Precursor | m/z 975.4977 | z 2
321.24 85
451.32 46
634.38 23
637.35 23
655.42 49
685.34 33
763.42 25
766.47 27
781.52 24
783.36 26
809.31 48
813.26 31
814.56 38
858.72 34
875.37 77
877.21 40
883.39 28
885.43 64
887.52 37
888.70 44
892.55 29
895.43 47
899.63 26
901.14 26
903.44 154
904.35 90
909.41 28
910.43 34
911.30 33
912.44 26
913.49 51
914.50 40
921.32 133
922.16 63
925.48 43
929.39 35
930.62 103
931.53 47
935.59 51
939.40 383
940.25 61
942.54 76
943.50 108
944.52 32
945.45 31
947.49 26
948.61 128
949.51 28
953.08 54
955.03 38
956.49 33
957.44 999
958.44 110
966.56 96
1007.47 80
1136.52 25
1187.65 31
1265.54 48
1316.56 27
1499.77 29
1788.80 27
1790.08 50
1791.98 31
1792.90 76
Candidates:
* [TMTpro]-SLEEEDEESFK[TMTpro], 90%
Modifications: a TMTpro tag on the N-terminus and a TMTpro tag on K11 | Formula: C72[13C]14H134N14[15N]4O32 | Precursor mass error: +2.3 ppm | Intensity explained: 16% | Protein: Large ribosomal subunit protein uL18 (RpL5, Q9W5R8) | Taxon: Drosophila melanogaster | Observed mass: 1948.981 Da
Marked peaks: 451.32 = y1, 634.38 = b3, 685.34 = y3, 763.42 = b4, 814.56 = y4, 892.55 = b5, 925.48 = y5-H2O, 943.50 = y5, 944.52 = y5 M+1, 966.56 = precursor-H2O++, 1007.47 = b6, 1136.52 = b7, 1187.65 = y7, 1265.54 = b8, 1316.56 = y8, 1499.77 = b10

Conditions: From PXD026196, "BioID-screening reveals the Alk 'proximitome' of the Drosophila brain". Source species: Drosophila melanogaster. Recorded for this sample: material: larval brain; extract: streptavidin pull-down of biotinylated proteins. Protease for the digest: trypsin. Note that the data were acquired on Orbitrap Fusion Lumos with CID fragmentation. Expect fragment mass errors of up to 0.5 m/z.